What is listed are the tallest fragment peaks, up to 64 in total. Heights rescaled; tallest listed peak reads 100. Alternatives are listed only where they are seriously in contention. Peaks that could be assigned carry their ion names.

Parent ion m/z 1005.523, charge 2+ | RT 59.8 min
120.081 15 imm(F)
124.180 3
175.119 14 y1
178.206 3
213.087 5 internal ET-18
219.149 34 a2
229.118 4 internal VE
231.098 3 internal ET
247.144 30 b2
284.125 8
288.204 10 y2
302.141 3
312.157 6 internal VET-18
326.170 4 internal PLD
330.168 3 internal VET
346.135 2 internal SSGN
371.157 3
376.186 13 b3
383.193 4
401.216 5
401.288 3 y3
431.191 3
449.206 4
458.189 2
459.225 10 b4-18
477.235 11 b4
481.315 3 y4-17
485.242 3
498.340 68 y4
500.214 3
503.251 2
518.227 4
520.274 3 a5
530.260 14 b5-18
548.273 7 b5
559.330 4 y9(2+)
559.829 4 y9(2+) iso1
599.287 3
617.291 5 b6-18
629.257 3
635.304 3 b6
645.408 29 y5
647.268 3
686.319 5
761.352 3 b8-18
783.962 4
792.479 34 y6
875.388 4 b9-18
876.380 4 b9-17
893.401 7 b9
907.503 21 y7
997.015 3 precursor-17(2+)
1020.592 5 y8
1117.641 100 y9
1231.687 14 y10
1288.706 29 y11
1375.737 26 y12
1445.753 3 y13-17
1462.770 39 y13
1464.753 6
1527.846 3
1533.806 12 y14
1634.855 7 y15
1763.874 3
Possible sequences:
#1 FVETASSGNPLDFFPILR (prob. 99%)
Molecular formula: C94H140N22O27
Share of listed intensity explained: 89%
Cleavages seen: 16 of 17
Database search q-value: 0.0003
Observed mass: 2009.031 Da
Cleavage: one end was not made by the enzyme
Residues the ladder does not order: F1-V2

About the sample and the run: The sample: run type: standard; material: synthetic tryptic peptide pool. Acquired on Orbitrap Fusion ETD with HCD. The peptides are synthetic standards.